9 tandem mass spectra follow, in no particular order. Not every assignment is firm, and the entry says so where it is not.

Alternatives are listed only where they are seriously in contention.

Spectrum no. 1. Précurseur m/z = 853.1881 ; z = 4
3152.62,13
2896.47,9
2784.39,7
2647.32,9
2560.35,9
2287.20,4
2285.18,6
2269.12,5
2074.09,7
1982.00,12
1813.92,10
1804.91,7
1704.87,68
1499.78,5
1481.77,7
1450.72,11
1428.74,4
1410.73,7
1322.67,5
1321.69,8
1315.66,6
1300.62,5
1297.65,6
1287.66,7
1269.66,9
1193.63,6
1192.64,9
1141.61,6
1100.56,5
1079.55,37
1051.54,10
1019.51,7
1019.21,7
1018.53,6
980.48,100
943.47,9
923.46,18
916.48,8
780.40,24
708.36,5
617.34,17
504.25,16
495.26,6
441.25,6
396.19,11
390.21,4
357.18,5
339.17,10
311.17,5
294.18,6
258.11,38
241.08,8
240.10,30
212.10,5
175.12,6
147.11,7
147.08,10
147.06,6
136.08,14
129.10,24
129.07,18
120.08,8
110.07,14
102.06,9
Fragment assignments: no assignments
Proposed peptide: unknown

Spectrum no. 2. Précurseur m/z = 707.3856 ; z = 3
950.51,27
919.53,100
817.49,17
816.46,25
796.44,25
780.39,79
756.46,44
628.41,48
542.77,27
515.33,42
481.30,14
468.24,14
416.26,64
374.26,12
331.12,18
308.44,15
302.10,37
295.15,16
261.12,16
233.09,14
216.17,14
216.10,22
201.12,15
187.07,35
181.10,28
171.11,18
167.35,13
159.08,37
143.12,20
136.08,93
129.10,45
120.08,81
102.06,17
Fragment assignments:
m/z 919.53: y8
m/z 136.08: immonium Y
m/z 416.26: y4
m/z 628.41: y6
m/z 756.46: y7
m/z 515.33: y5
m/z 181.10: b2-H2O
m/z 542.77: b10-H2O^2
m/z 171.11: a2
m/z 102.06: immonium E
m/z 261.12: int(PY)
m/z 201.12: int(TV)
Proposed peptide: TPYKGPVEETVYQLVGGLR[Methyl]
Assignment confidence: outside chance, 35%

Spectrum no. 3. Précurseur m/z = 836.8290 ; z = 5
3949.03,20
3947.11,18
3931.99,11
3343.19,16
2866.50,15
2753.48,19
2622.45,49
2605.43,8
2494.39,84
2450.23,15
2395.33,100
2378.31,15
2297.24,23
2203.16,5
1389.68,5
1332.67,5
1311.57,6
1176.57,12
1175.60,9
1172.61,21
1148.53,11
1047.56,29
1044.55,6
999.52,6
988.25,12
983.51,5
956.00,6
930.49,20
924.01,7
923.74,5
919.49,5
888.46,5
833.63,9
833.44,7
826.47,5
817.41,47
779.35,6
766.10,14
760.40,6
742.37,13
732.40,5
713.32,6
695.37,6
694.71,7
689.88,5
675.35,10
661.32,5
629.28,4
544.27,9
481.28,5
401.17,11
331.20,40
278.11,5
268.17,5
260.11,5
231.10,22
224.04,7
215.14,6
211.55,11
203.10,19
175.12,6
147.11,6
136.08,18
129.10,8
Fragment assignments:
m/z 2395.33: y20
m/z 2494.39: y21
m/z 2622.45: y22
m/z 1047.56: y8
m/z 231.10: b2
m/z 203.10: a2
m/z 2753.48: y23
m/z 136.08: immonium Y
m/z 2378.31: y20-NH3
m/z 766.10: y19^3
m/z 1148.53: b9
m/z 2605.43: y22-NH3
m/z 694.71: y17^3
m/z 215.14: int(TI)
m/z 713.32: b11^2
m/z 1311.57: b10
m/z 175.12: y1
m/z 260.11: int(MQ)
m/z 278.11: int(YN)
m/z 732.40: y18^3
Proposed peptide: TEEEEFRNIYNMQVVTIPTNRPVVRDDRPDLIYR as its M+2 isotope
Assignment confidence: favoured, 80%
Close rivals: TEEEEFRNIYNMQVVTIPTN[Deamidated]RPVVRDDRPDLIYR as its M+1 isotope - outside chance, 5%
A deamidated peptide is hard to tell from a heavier isotope of the unmodified one.

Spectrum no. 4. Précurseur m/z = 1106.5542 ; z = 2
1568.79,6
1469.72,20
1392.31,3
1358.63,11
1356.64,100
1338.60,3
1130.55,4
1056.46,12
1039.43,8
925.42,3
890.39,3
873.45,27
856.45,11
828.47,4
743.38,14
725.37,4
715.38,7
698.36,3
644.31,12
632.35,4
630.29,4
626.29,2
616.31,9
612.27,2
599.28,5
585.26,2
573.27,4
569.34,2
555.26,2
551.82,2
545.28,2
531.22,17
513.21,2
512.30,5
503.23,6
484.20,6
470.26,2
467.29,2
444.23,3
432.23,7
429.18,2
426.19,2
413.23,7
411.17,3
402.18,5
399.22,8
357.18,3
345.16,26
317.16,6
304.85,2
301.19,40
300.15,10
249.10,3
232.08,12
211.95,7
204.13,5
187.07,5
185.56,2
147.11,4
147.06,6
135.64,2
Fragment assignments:
m/z 1356.64: y13
m/z 301.19: y3
m/z 873.45: y9
m/z 345.16: b3
m/z 1469.72: y14
m/z 531.22: b5
m/z 743.38: b7
m/z 644.31: b6
m/z 232.08: b2
m/z 856.45: b8
m/z 300.15: int(IGE)
m/z 616.31: a6
m/z 399.22: int(GEIV)
m/z 715.38: a7
m/z 432.23: y4
m/z 503.23: a5
m/z 317.16: a3
m/z 147.06: a1
m/z 484.20: int(PENE[+14.0157])
m/z 1568.79: y15
m/z 204.13: y2
m/z 187.07: int(GE)
m/z 402.18: b4
m/z 573.27: int(PGSSIM)
m/z 147.11: y1
m/z 725.37: b7-H2O
m/z 1130.55: y11
m/z 632.35: y6
m/z 828.47: a8
m/z 357.18: int(GIGE)
m/z 513.21: b5-H2O
m/z 626.29: b6-H2O
Proposed peptide: C[+71.0371]GIGEIVIPENE[+14.0157]PGSSIMPGK
Assignment confidence: outside chance, 35%

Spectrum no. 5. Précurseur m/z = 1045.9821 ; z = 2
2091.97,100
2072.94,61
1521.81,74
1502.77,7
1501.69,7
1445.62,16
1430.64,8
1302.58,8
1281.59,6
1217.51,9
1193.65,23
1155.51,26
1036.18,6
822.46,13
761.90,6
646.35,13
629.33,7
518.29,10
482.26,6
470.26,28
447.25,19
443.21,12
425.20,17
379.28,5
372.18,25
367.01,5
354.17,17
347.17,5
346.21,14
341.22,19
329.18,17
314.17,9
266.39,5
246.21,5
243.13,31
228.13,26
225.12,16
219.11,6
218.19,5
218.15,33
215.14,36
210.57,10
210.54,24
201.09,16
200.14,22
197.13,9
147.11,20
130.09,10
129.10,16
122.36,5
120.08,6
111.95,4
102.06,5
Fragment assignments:
m/z 215.14: a2
m/z 218.15: y2
m/z 243.13: b2
m/z 372.18: b3
m/z 200.14: y2-H2O
m/z 147.11: y1
m/z 447.25: y4
m/z 354.17: b3-H2O
m/z 329.18: y3-NH3
m/z 425.20: b4-H2O
m/z 1445.62: b13
m/z 129.10: y1-H2O
m/z 201.09: int(EA)
m/z 225.12: b2-H2O
m/z 346.21: y3
m/z 646.35: y6
m/z 443.21: b4
m/z 518.29: y5
m/z 130.09: y1-NH3
m/z 314.17: int(LEA)
m/z 1217.51: b11
m/z 1302.58: y12
m/z 1430.64: y13
m/z 1501.69: y14
m/z 629.33: y6-NH3
m/z 120.08: immonium F
m/z 219.11: int(AF)
m/z 102.06: a1
m/z 347.17: int(FAQ)
Proposed peptide: ELEAFAQFGSDLDQATQAK with a sodium ion in place of a proton (+21.982 Da); the site is not settled
Assignment confidence: probable, 90%

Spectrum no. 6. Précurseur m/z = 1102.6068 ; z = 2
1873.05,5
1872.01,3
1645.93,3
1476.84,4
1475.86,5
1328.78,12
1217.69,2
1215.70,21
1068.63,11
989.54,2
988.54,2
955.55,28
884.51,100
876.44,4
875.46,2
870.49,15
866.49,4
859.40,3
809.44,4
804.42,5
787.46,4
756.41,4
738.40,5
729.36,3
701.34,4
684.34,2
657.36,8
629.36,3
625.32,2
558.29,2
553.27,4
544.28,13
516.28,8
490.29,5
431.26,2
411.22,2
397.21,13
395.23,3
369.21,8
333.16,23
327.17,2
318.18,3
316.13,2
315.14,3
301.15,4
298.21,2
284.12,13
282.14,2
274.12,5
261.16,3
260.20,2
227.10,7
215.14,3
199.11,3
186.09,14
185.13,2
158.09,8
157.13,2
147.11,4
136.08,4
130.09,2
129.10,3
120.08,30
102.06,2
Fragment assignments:
m/z 884.51: y8
m/z 120.08: immonium F
m/z 955.55: y9
m/z 333.16: b3
m/z 1215.70: y11
m/z 186.09: b2
m/z 284.12: int(PEG)
m/z 544.28: int(PEGLF)
m/z 397.21: int(PEGL)
m/z 1328.78: y12
m/z 1068.63: y10
m/z 657.36: int(PEGLFI)
m/z 158.09: a2
m/z 227.10: int(PE)
m/z 1475.86: y13
m/z 490.29: y4
m/z 866.49: y8-H2O
m/z 787.46: y7
m/z 147.11: y1
m/z 876.44: b8
m/z 129.10: y1-H2O
m/z 395.23: int(PPSL)
m/z 199.11: int(PE-CO)
m/z 261.16: int(LF)
m/z 318.18: int(GLF)
m/z 859.40: b8-NH3
m/z 729.36: b7
m/z 315.14: b3-H2O
m/z 625.32: int(PPSLSE[Methyl])
m/z 316.13: b3-NH3
m/z 130.09: y1-NH3
m/z 260.20: y2
m/z 431.26: int(GLFI)
m/z 282.14: int(PPS)
m/z 185.13: int(LA)
m/z 157.13: int(LA-CO)
m/z 102.06: immonium E
Proposed peptide: NAFPEGLFIFLAPPSLSE[Methyl]LK
Assignment confidence: probable, 85%
Bonds covered: 12 of 19
Order not fixed by the main ion series: N1-A2, P4-L7, P14-L16, S17-E18

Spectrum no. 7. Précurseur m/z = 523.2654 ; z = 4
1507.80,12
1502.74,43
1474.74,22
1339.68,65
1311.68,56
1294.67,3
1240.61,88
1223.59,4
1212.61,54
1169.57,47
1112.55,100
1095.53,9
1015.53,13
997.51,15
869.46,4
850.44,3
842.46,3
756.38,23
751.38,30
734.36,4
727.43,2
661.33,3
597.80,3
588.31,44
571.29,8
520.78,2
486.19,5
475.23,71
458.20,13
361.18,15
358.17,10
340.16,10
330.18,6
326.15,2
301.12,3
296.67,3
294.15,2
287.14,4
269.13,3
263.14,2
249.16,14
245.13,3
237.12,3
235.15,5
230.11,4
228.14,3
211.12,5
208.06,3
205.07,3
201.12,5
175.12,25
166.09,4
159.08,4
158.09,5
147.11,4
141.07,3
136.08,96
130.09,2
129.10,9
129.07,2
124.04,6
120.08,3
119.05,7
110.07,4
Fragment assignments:
m/z 1112.55: b9
m/z 136.08: immonium Y
m/z 1240.61: b11
m/z 475.23: y4
m/z 1339.68: b12
m/z 1311.68: a12
m/z 1212.61: a11
m/z 1169.57: b10
m/z 588.31: y5
m/z 1502.74: b13
m/z 751.38: y6
m/z 175.12: y1
m/z 756.38: b6
m/z 1474.74: a13
m/z 361.18: y3
m/z 997.51: b8
m/z 458.20: y4-NH3
m/z 1095.53: b9-NH3
m/z 571.29: y5-NH3
m/z 235.15: int(VY-CO)
m/z 158.09: y1-NH3
m/z 287.14: y2-NH3
m/z 869.46: b7
m/z 1223.59: b11-NH3
m/z 734.36: y6-NH3
m/z 228.14: int(IN)
m/z 850.44: y7
m/z 301.12: int(QN[Deamidated]G)
m/z 661.33: b12-H2O^2
m/z 263.14: int(VY)
m/z 129.07: int(GA)
Proposed peptide: RQAREDIQN[Deamidated]GAVYINGER
Assignment confidence: probable, 95%
Bonds covered: 11 of 17
Order not fixed by the main ion series: R1-D6, G16-E17

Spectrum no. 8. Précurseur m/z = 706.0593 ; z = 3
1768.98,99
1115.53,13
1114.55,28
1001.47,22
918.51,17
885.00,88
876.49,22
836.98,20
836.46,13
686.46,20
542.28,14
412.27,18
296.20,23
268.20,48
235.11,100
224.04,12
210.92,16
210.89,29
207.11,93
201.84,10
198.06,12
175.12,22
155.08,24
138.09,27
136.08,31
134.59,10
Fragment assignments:
m/z 235.11: b2
m/z 1768.98: y16
m/z 207.11: a2
m/z 885.00: y16^2
m/z 136.08: immonium Y
m/z 155.08: int(PG)
m/z 876.49: y16-NH3^2
m/z 175.12: y1
m/z 686.46: y6
m/z 412.27: y7^2
m/z 836.46: y15^2
Proposed peptide: AYIPGIGHNLQEHSVVLIR
Assignment confidence: probable, 90%
Bonds covered: 6 of 18
Order not fixed by the main ion series: A1-Y2, G5-E12, S14-I18

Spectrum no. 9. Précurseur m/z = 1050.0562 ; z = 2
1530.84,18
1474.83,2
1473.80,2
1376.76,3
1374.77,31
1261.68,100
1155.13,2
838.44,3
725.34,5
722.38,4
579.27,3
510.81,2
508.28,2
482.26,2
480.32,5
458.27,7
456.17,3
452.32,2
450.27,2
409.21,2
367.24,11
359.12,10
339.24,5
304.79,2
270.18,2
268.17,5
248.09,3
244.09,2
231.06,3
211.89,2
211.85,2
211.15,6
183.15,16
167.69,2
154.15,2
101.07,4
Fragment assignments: no assignments
Proposed peptide: no peptide assigned

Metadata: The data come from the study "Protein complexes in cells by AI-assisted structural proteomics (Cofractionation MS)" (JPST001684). The sample originates from Bacillus subtilis subsp. subtilis str. 168. The study maps protein–protein interactions in Bacillus subtilis by combining in-cell crosslinking MS, co-fractionation MS and AlphaFold-Multimer structure prediction. In this co-fractionation dataset, lysates of cells crosslinked in vivo with DSSO and of untreated cells (three replicates each) were separated by size exclusion chromatography and fractions analysed by label-free LC-MS/MS to compare co-elution profiles. Protein cleavage by trypsin. The instrument used was Q Exactive.